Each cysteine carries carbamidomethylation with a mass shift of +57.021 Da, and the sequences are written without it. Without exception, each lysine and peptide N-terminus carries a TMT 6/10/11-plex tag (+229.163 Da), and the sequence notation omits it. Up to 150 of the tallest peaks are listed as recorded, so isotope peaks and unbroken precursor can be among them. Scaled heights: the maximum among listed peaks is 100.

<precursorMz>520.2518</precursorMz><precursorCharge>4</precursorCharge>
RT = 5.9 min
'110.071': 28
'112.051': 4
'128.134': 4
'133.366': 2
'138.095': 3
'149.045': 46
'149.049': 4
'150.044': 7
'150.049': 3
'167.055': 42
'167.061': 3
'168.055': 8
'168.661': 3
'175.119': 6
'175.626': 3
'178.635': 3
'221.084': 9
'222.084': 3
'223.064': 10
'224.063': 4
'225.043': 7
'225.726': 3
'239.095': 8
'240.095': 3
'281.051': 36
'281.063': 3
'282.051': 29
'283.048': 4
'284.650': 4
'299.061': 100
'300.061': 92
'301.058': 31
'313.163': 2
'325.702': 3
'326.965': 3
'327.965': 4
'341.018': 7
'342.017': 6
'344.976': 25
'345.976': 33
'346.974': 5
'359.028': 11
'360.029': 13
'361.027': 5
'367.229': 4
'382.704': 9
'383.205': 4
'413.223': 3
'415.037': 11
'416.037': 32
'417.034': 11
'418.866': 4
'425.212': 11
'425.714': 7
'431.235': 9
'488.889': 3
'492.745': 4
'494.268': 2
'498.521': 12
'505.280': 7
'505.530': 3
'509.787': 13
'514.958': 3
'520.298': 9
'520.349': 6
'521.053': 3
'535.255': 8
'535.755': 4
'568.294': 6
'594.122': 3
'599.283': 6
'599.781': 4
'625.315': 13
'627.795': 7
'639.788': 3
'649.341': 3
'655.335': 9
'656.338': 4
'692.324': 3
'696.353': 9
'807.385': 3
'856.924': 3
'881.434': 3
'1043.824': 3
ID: HSGSGHGYGQGQAGHQQR
Probability: 0.99
Precursor error: -0.4 ppm; Intensity explained: 18%; Protein: Filaggrin family member 2 (Flg2, A0AAA9WWH7); Taxon: Mus musculus; Stretches of unproven order: S2-G5, H6-G7, Y8-G9
Ion assignments:
110.07,imm(H)
128.13,reporter ion
175.12,y1+
284.65,y4++
313.16,y5++
367.23,b1+
413.22,y3-H2O+
418.87,b11+++
425.21,b7++
425.71,b7++ isotope
431.24,y3+
535.26,b9++
535.76,b9++ isotope
568.29,y4+
599.28,b10++
599.78,b10++ isotope
625.32,y5+
627.80,b11++
655.34,b5+
656.34,b5+ isotope
696.35,y6+
807.39,y7-NH3+
881.43,y8+

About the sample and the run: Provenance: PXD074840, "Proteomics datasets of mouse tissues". The specimen is from Mus musculus. The sample: strain: C57BL/6N; sex: male and female mixed in TMT set. Cleaved with trypsin. Fragmentation was carried out by HCD, with Orbitrap Exploris 240 as the instrument.